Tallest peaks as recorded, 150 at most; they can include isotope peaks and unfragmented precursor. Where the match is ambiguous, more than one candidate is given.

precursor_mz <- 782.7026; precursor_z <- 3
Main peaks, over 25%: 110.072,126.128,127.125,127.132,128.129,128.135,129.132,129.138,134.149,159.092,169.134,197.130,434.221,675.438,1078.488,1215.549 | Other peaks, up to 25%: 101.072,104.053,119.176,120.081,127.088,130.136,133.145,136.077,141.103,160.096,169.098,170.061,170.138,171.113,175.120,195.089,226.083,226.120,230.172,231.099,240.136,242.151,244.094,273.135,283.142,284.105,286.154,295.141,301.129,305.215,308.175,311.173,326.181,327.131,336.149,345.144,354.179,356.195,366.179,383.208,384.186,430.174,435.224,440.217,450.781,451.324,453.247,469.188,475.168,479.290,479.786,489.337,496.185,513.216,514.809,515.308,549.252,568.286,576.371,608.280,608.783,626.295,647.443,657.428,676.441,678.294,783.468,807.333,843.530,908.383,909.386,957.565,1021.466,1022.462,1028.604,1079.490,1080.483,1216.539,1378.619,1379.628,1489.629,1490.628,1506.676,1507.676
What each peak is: 169.134 = a2; 1078.488 = y9; 159.092 = Imm-W; 110.072 = Imm-H; 434.221 = y3; 1215.549 = y10; 197.130 = b2; 1079.490 = y9 isotope; 908.383 = y7; 175.120 = y1; 1378.619 = y11; 301.129 = internal-WN; 1021.466 = y8; 909.386 = y7 isotope; 136.077 = Imm-Y; 1379.628 = y11 isotope; 327.131 = internal-NET-H2O; 101.072 = Imm-Q; 678.294 = y5; 170.138 = a2 isotope; 286.154 = y2-NH3; 807.333 = y6; 608.280 = y10++; 549.252 = y4; 244.094 = internal-NE; 345.144 = internal-NET; 430.174 = internal-WNE; 1506.676 = y12; 1507.676 = y12 isotope; 626.295 = b5; 273.135 = internal-WN-CO; 104.053 = Imm-M; 383.208 = b3; 1022.462 = y8 isotope; 171.113 = internal-GI; 242.151 = internal-LQ; 435.224 = y3 isotope; 195.089 = internal-HG; 160.096 = Imm-W isotope; 608.783 = y10++ isotope; 1489.629 = y12-NH3; 226.083 = internal-NE-H2O; 308.175 = internal-HGI; 231.099 = internal-ET; 1490.628 = y12-NH3 isotope; 475.168 = internal-TEED
Plausible peptides:
1) PVWNETLQYHGITEEDMQR | 99%
Modifications: none
Molecular formula: C102H152N28O34S
Calculated mass: 2345.0746 Da
Error: +4.8 ppm
Intensity explained: 50%
Bonds covered: 14 of 18
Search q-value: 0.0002
Protein: Rabphilin-3A (Rph3a, P47708)
Position in protein: 444-462
Residues the ladder does not order: P1-V2, N4-E5, T6-L7, M17-Q18

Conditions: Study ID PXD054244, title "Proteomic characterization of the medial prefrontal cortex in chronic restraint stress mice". Organism(s): Mus musculus. Chronic restraint stress was used to model depression in mice, and proteins of the medial prefrontal cortex were compared between stressed and control mice by TMT-labelled quantitative proteomics. Differential proteins were analysed for functional enrichment, pointing to synaptic function, autophagy and Wnt2b/beta-catenin signalling. For digestion, trypsin was used. The peptides were measured on Orbitrap Fusion Lumos.